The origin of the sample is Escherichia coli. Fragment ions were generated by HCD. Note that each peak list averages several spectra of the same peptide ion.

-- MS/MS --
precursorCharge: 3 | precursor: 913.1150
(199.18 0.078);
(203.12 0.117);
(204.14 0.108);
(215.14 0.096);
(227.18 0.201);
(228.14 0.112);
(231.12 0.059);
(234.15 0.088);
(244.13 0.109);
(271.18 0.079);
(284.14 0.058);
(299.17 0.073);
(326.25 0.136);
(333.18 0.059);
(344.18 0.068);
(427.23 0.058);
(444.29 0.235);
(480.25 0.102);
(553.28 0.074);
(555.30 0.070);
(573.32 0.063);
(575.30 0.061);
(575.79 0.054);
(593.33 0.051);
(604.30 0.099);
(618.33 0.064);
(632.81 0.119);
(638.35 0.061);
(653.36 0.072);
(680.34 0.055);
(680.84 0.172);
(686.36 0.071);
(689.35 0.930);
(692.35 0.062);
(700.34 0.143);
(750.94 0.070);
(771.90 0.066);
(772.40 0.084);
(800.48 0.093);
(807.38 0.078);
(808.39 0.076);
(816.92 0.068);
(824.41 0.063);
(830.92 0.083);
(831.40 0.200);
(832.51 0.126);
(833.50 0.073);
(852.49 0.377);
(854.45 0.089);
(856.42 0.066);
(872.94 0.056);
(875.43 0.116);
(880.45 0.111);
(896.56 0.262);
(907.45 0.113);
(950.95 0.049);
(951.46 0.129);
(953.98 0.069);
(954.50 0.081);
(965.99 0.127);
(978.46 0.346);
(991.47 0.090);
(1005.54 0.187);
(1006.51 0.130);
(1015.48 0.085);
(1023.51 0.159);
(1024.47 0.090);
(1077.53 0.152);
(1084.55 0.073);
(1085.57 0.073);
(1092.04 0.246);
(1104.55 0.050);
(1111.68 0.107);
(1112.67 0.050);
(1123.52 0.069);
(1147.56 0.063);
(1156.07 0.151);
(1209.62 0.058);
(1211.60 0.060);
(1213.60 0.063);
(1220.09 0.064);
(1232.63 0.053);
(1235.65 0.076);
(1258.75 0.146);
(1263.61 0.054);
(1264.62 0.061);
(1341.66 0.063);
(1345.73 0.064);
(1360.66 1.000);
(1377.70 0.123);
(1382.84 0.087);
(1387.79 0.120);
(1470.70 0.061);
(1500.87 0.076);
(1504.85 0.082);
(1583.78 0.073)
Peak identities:
y11 1360.66
b13++ 689.35
y8 978.46
y18++ 1092.04
y7 831.40
y11++ 680.84
y17++ 1023.51
y9 1077.53
y19++ 1156.07
y6 700.34
y16++ 965.99
b13 1377.70
y23+++ 875.43
parent-NH3+++ 907.45
b3 228.14
b16++ 880.45
b15++ 830.92
a4 271.18
b8 807.38
int(PWVFMF) 808.39
y5 553.28
b4 299.17
b17++ 953.98
y22+++ 856.42
y20++ 1220.09
y19-NH3++ 1147.56
b7 692.35
y10 iso1 1264.62
b11++ 575.30
b5 427.23
int(PW) 284.14
y14++ 872.94
b13-H2O++ 680.34
y10 1263.61
b11++ iso1 575.79
Interpretation: LGGAQQHDSVRLDPWVFMFSAGYR
How sure: almost certain
Mods: none
Calculated mass: 2736.3231 Da
Intensity explained: 48%
Backbone bonds with an ion: 17 of 23
From protein: Outer membrane protein W (ompW, P0A915)